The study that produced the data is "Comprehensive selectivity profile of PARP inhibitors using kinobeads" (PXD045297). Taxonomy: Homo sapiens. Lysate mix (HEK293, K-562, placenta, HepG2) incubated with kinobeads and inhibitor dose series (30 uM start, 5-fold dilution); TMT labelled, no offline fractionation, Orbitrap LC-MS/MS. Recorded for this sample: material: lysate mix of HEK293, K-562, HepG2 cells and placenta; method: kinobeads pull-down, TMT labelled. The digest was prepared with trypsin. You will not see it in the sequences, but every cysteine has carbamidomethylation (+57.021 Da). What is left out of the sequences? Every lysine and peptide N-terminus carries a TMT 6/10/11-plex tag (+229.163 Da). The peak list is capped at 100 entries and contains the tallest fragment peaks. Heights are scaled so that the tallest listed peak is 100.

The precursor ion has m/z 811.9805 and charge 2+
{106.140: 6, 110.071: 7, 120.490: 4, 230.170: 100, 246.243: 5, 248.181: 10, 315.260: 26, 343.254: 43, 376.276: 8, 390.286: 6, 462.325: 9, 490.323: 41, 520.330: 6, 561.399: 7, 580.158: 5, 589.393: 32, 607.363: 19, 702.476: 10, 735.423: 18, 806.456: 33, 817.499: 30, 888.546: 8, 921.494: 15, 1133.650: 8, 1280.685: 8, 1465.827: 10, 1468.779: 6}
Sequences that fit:
1) LFVLDAGASGSK: very high
Modified residues: only the fixed ones
Monoisotopic mass: 1621.9445 Da
Explained intensity: 86%
Cleavages seen: 9 of 11
Protein match: Death-associated protein kinase 1 (DAPK1, P53355)
Residues: 928-939
Taxon: Homo sapiens
Neutral mass: 1621.946 Da
Order taken from the database: G7-A8, G10-S11
Ions assigned:
intact tag	230.170
a1	315.260
b1	343.254
y1	376.276
a2	462.325
b2	490.323
y3	520.330
a3	561.399
b3	589.393
y4	607.363
b4	702.476
y6	735.423
y7	806.456
b5	817.499
b6	888.546
y8	921.494
y10	1133.650